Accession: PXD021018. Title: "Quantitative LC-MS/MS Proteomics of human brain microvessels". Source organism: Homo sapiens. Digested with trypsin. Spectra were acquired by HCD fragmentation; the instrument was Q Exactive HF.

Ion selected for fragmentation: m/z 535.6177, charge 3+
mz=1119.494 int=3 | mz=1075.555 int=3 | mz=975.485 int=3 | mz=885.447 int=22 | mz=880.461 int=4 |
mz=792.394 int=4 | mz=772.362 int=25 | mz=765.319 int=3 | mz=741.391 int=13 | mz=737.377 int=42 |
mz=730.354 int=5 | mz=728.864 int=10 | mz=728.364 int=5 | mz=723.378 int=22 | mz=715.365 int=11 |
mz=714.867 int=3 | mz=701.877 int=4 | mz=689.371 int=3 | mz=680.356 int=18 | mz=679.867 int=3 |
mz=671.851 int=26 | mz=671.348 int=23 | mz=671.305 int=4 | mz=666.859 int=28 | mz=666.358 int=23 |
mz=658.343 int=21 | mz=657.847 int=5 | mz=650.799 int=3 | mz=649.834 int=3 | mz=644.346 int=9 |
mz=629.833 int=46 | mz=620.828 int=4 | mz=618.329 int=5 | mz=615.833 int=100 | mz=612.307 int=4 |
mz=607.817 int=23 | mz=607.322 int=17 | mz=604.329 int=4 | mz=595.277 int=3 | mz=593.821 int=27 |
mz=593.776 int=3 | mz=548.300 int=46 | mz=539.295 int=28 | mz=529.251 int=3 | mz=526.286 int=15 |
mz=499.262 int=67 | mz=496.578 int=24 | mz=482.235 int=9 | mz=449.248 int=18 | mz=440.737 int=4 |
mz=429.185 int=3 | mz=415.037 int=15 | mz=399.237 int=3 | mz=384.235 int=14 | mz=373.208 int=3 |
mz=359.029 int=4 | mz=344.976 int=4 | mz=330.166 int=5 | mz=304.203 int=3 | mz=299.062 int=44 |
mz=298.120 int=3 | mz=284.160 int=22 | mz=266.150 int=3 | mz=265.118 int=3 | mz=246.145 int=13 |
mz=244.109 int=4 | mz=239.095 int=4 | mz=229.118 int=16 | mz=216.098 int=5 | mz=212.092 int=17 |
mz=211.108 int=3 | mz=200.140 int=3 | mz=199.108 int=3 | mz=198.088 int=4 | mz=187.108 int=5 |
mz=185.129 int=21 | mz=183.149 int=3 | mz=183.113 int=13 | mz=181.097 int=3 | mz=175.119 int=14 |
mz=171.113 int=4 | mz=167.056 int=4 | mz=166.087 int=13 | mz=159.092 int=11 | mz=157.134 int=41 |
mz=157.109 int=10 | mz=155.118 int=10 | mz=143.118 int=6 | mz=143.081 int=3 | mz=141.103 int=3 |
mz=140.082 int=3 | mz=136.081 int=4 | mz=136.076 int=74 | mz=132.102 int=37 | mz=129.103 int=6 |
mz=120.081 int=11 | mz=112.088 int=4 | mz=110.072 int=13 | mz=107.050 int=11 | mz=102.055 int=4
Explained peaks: 102.06 -> immonium E | 112.09 -> immonium R-17 | 132.10 -> y(1) | 136.08 -> immonium Y | 136.08 -> b(2)^2 | 171.11 -> internal PT-28 | 181.10 -> internal PT-18 | 198.09 -> internal TN-18 | 199.11 -> internal PT | 216.10 -> internal TN | 229.12 -> y(2)-17 | 246.15 -> y(2) | 265.12 -> internal TY | 330.17 -> y(3)-17 | 384.24 -> b(3) | 399.24 -> internal IER | 440.74 -> b(7)-17^2 | 449.25 -> b(7)^2 | 482.24 -> b(4)-17 | 499.26 -> b(4) | 539.30 -> b(9)-18^2 | 548.30 -> b(9)^2 | 620.83 -> b(10)-18^2 | 629.83 -> b(10)^2 | 671.35 -> b(11)-18^2 | 671.85 -> b(11)-18^2 M+1 | 680.36 -> b(11)^2 | 723.38 -> b(6)-18 | 728.86 -> b(12)-17^2 | 737.38 -> b(12)^2 | 741.39 -> b(6) | 880.46 -> b(7)-17 | 975.49 -> y(8)-18
Possible peptides: {"RNLDIERPTYTNL": "99%"}
Theoretical neutral mass: 1603.8318 Da
Cleavages seen: 9 of 12
Neutral mass: 1603.831 Da
Cleavage: one end was not made by the enzyme
Residues whose order the peaks leave open: R1-N2, I5-E6, P8-T9